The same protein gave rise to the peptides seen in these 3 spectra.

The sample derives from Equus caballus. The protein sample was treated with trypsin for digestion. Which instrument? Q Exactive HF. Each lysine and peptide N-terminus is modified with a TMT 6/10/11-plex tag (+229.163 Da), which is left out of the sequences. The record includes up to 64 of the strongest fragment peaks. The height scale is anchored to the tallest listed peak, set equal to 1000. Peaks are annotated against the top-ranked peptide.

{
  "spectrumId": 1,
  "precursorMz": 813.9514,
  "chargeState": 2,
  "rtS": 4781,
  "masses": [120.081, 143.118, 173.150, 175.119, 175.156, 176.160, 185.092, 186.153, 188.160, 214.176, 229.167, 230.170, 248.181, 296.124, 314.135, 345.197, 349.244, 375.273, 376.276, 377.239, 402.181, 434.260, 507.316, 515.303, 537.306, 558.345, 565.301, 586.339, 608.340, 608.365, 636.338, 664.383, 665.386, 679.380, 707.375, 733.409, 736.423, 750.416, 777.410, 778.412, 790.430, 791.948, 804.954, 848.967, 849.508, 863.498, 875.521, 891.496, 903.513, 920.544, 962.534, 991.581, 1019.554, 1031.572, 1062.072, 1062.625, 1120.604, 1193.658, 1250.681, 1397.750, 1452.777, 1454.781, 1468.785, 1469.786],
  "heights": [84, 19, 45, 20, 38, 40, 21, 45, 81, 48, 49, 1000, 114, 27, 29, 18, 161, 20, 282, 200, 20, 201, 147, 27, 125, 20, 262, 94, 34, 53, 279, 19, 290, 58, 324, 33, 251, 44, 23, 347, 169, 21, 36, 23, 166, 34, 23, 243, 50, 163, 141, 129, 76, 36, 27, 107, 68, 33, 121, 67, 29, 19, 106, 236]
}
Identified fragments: 230.170 tag ion, 778.412 b6, 707.375 b5, 665.386 y4, 376.276 y1, 636.338 b4, 565.301 b3, 736.423 y5, 891.496 b7, 434.260 b2, 377.239 b1, 849.508 y6, 920.544 y7, 349.244 a1, 507.316 y2, 962.534 b8, 991.581 y8, 537.306 a3, 1250.681 y11, 1062.625 y9, 120.081 imm(F), 1019.554 b9, 1120.604 b10, 679.380 a5, 608.365 y3, 903.513 y7-17, 750.416 a6, 804.954 parent-18^2, 863.498 a7, 608.340 a4, 1193.658 y10
Proposed peptides: {"FGMAAALAGTMK": "99%"}

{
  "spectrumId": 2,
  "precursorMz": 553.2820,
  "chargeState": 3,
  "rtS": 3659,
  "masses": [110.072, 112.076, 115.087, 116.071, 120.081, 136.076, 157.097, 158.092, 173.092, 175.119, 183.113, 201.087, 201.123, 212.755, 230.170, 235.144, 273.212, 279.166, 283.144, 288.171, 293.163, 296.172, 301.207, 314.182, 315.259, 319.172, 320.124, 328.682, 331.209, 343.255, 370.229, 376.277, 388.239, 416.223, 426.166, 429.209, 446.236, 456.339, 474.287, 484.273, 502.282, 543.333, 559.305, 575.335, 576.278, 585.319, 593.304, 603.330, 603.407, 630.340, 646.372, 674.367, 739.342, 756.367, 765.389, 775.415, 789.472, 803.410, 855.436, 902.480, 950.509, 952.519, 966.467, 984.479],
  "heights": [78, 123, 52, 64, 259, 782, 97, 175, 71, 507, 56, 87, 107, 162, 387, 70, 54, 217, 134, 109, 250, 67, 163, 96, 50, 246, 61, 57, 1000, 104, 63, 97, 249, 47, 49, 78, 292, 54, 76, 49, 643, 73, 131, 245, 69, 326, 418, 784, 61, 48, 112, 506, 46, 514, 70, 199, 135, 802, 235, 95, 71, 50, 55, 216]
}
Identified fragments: 331.209 y3, 803.410 b6, 603.330 b4, 136.076 imm(Y), 502.282 b3, 756.367 y6, 175.119 y1, 674.367 b5, 593.304 y5, 230.170 tag ion, 585.319 b4-18, 446.236 y4, 120.081 imm(F), 388.239 b2, 575.335 a4, 855.436 y7, 984.479 y8, 775.415 a6, 158.092 y1-17, 301.207 b1, 646.372 a5, 157.097 int. GV, 314.182 y3-17, 902.480 b7, 201.087 int. AE, 429.209 y4-17, 474.287 a3, 173.092 int. TA, 576.278 y5-17, 370.229 b2-18, 320.124 int. FDG, 966.467 y8-18, 273.212 a1, 426.166 int. YFD, 484.273 b3-18, 739.342 y6-17
Proposed peptides: {"ASNTAEVYFDGVR": "99%"}

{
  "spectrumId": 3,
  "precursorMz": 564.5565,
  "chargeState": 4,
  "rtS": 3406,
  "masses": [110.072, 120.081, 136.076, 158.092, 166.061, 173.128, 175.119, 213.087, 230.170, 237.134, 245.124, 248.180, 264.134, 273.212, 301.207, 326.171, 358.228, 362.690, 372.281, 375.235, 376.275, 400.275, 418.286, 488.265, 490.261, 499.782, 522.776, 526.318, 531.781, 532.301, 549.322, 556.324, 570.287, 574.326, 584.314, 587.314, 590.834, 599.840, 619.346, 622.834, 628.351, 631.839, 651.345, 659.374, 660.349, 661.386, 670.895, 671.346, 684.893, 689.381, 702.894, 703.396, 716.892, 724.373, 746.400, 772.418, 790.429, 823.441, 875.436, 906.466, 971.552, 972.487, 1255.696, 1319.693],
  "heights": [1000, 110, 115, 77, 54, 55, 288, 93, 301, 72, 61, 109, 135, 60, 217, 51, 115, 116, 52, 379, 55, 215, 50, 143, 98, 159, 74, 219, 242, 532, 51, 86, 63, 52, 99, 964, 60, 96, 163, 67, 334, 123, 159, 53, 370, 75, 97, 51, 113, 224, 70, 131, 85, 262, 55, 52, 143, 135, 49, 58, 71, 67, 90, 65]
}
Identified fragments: 110.072 imm(H), 587.314 y5, 375.235 y3, 660.349 b12^2, 230.170 tag ion, 175.119 y1, 724.373 y6, 531.781 b9^2, 651.345 b12-18^2, 488.265 b8^2, 823.441 y7, 631.839 b11^2, 362.690 y6^2, 490.261 y4, 213.087 int. PD, 1255.696 b12-64, 716.892 b13^2, 158.092 y1-17, 522.776 b9-18^2, 237.134 int. VH, 622.834 b11-18^2, 1319.693 b12, 570.287 y5-17, 245.124 y2-17, 326.171 int. PDL
Proposed peptides: {"RAGM[Oxidation]GSGLSLSGIVHPDLSR": "98%"}

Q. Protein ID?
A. Very long-chain specific acyl-CoA dehydrogenase, mitochondrial (ACADVL, A0A3Q2H2J1).

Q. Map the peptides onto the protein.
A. ASNTAEVYFDGVR (304-316), FGMAAALAGTMK (342-353), RAGMGSGLSLSGIVHPDLSR (600-619).

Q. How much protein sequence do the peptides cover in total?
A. A total of 45 of 743 residues (6%).